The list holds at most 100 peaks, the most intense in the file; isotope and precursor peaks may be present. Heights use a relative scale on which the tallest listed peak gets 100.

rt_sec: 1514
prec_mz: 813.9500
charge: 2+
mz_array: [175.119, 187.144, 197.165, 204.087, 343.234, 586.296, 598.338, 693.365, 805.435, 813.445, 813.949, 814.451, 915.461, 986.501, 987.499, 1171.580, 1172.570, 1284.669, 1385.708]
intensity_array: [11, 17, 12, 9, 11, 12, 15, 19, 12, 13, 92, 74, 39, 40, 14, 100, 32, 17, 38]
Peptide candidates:
1. KITIGQASTEKGHTR (0.99)
Modifications: none | Molecular formula: C68H119N23O23 | Calculated monoisotopic mass: 1625.8849 Da | Explained intensity: 86% | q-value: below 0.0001 | Species: Equus caballus | Neutral mass: 1625.885 Da
Fragment ions: 1171.580 y11, 813.949 parent²⁺, 814.451 parent²⁺ 13C, 986.501 y9, 915.461 y8, 1385.708 y13, 693.365 y13²⁺, 1284.669 y12, 598.338 y5, 987.499 y9 13C, 586.296 y11²⁺, 805.435 parent-NH3²⁺, 175.119 y1, 343.234 b3

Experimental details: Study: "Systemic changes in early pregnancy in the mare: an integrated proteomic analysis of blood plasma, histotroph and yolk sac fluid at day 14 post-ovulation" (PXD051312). The analysed material came from Equus caballus. The proteins had been digested by trypsin. The method of fragmentation was HCD.